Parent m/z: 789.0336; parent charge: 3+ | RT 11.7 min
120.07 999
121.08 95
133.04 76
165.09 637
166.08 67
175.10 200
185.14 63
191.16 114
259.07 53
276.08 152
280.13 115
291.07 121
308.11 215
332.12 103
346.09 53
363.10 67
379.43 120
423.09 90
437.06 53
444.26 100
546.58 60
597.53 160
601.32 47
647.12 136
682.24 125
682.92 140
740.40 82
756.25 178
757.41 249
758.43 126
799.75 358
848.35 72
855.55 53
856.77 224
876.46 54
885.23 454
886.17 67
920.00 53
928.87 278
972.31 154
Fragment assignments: 120.07 imm(F); 175.10 y1; 280.13 a2; 291.07 b2-NH3; 308.11 b2; 379.43 y6²⁺; 423.09 b3; 444.26 y3; 597.53 y10²⁺; 647.12 y11²⁺; 682.24 y12²⁺; 740.40 y6-NH3; 756.25 y13²⁺; 757.41 y6; 758.43 y6 13C; 799.75 y14²⁺; 855.55 y7-NH3; 856.77 y15²⁺; 885.23 y16²⁺; 928.87 y17²⁺; 972.31 y18²⁺
Proposed sequence: FC(cam)DSSGNSFAVTGYDLAEIRR
Est. probability: 0.99
Could also be: n/a
Formula: C101H153N29O35S
Theoretical neutral mass: 2364.0805 Da
Precursor mass error: -0.6 ppm
Backbone bonds with an ion: 13 of 20
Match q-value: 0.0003

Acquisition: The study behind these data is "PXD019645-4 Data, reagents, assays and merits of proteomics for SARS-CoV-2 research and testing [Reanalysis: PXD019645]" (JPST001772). Proteins were proteolysed with trypsin. Spectra from Orbitrap Fusion Lumos. Fragment masses are of low resolution, good to about 0.5 m/z.